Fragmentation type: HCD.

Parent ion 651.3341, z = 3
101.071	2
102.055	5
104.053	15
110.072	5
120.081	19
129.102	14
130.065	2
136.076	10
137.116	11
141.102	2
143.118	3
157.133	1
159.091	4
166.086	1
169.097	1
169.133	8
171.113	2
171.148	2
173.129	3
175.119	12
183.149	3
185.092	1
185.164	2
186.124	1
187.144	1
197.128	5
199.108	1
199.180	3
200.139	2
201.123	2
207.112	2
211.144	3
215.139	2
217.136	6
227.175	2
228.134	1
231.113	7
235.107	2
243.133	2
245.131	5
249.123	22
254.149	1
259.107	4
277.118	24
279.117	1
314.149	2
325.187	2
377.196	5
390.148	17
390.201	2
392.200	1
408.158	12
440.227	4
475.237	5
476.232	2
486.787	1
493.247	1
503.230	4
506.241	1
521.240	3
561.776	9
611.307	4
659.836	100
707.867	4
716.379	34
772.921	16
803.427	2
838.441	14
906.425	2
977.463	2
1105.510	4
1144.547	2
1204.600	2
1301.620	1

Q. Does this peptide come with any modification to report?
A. Negative.

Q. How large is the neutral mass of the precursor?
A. 1950.980 Da, the result of (m/z minus 1.00728) times 3.

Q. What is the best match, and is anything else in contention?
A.
1. EFMILPVGAANFREAMR (99%)

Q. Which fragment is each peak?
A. 659.836 y12^2, 716.379 y13^2, 277.118 b2, 249.123 a2, 120.081 F immonium, 390.148 b3-H2O, 772.921 y14^2, 104.053 M immonium, 838.441 y15^2, 175.119 y1, 408.158 b3, 561.776 y10^2, 169.133 internal-PV-CO, 217.136 internal-MI-CO, 245.131 internal-MI, 102.055 a1, 197.128 internal-PV, 377.196 y3, 503.230 b4-H2O, 259.107 b2-H2O, 1105.510 y10-NH3, 707.867 y13-NH3^2, 611.307 y11^2, 183.149 internal-LP-CO, 211.144 internal-LP, 521.240 b4, 199.180 internal-IL-CO, 227.175 internal-IL, 906.425 y7-NH3, 325.187 internal-PVGA, 977.463 y8-NH3, 279.117 internal-FM, 493.247 a4, 228.134 internal-VGA, 254.149 internal-PVG, 392.200 internal-FMI, 506.241 y4

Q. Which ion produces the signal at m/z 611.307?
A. The signal at m/z 611.307 corresponds to y11^2, namely the last 11 residues (VGAANFREAMR), charge 2+.

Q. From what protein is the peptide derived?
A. Alpha-enolase (ENO1, P06733), residues 167 to 183.

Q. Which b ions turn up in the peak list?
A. b2, b3 and b4.